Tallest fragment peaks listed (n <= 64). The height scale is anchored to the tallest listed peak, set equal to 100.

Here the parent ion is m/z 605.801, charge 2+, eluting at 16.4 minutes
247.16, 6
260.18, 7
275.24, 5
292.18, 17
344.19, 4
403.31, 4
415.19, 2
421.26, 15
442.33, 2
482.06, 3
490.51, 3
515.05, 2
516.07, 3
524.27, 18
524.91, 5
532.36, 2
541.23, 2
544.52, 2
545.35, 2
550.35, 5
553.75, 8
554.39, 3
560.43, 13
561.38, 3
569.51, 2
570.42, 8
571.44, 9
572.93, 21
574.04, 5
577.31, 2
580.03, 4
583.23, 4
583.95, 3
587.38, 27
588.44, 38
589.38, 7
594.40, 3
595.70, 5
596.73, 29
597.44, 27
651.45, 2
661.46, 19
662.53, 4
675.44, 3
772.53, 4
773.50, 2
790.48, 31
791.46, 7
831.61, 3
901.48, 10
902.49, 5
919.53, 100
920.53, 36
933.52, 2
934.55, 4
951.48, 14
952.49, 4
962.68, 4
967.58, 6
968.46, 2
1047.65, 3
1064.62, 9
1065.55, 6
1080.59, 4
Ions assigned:
  260.18 y(2)+ +IK
  560.43 y(5)+ +GNE
  661.46 y(6)+ +T
  790.48 y(7)+ +E
  919.53 y(8)+ +E
  1047.65 y(9)+ +K
  292.18 b(2)+ +YK
  421.26 b(3)+ +E
  550.35 b(4)+ +E
  651.45 b(5)+ +T
  951.48 b(8)+ +GNE
  1064.62 b(9)+ +I
  772.53 y(7)-H2O+
  901.48 y(8)-H2O+
  275.24 b(2)-NH3+
  403.31 b(3)-H2O+
  532.36 b(4)-H2O+
  933.52 b(8)-H2O+
  934.55 b(8)-NH3+
  596.73 parent-H2O++
  561.38 y(5)+ isotope
  662.53 y(6)+ isotope
  791.46 y(7)+ isotope
  920.53 y(8)+ isotope
  952.49 b(8)+ isotope
  1065.55 b(9)+ isotope
Leading candidate: YKEETGNEIK
Match probability: 99%
Could also be: nothing close
Elemental formula: C52H83N13O20; Calculated monoisotopic mass: 1209.5877 Da; Share of listed intensity explained: 58%; Backbone bonds with an ion: 7 of 9; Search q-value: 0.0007; Source protein: Raffinose/stachyose/melibiose transport system substrate-binding protein (SAMN02745229_01877, A0A1M5Z072); Precursor neutral mass: 1209.587 Da; Residues whose order the peaks leave open: G6-E8

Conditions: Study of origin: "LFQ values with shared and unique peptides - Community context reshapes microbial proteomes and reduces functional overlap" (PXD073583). Cell pellets sonicated, proteins separated by SDS-PAGE with in-gel digestion, or S-Trap plus basic pH reversed-phase fractionation for pairwise pellets; supernatants enriched with StrataClean beads then gel. C18 nanoLC, CID data-dependent MS/MS on LTQ Orbitrap, Velos Pro or Elite. The sample: medium: YCFA medium. Proteolytic enzyme: trypsin. Tandem mass spectra were obtained by CID. Low-resolution MS/MS; allow 0.5 m/z on fragment masses.